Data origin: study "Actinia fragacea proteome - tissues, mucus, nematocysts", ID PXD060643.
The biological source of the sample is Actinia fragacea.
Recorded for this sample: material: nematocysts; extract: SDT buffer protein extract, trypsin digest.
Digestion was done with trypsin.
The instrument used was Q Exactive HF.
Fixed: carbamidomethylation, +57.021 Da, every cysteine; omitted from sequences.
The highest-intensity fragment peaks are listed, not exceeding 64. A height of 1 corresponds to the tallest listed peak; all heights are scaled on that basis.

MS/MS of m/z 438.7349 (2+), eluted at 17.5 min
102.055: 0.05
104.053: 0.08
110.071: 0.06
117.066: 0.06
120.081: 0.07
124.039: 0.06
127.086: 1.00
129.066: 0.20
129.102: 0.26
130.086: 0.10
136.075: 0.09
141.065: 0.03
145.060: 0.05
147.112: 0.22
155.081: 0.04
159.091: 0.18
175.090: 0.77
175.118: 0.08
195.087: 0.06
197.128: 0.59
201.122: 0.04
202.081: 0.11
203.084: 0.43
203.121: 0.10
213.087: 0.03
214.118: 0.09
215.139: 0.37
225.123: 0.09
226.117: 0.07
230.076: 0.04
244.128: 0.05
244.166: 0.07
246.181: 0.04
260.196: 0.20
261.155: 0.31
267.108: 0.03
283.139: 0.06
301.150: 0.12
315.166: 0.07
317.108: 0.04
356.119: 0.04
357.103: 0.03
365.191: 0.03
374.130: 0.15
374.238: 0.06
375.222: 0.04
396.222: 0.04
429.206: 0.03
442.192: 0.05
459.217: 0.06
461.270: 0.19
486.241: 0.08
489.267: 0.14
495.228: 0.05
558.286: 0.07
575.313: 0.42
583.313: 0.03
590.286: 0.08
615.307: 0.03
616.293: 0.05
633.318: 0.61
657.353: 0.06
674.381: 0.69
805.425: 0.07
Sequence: AMVNSLNK
Match confidence: 99%
Mods: none; Monoisotopic mass: 875.4535 Da; Explained intensity: 43%; Cleavages seen: 7 of 7; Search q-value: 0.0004; Observed mass: 875.455 Da; Stretches of unproven order: none
Fragment annotation: 104.053 -> immonium M, 129.102 -> y1-18, 130.086 -> y1-17, 147.112 -> y1, 175.090 -> a2, 203.084 -> b2, 244.128 -> y2-17, 261.155 -> y2, 283.139 -> VNS-18 internal, 301.150 -> VNS internal, 315.166 -> NSL internal, 374.238 -> y3, 429.206 -> NSLN internal, 461.270 -> y4, 558.286 -> y5-17, 575.313 -> y5, 657.353 -> y6-17, 674.381 -> y6, 805.425 -> y7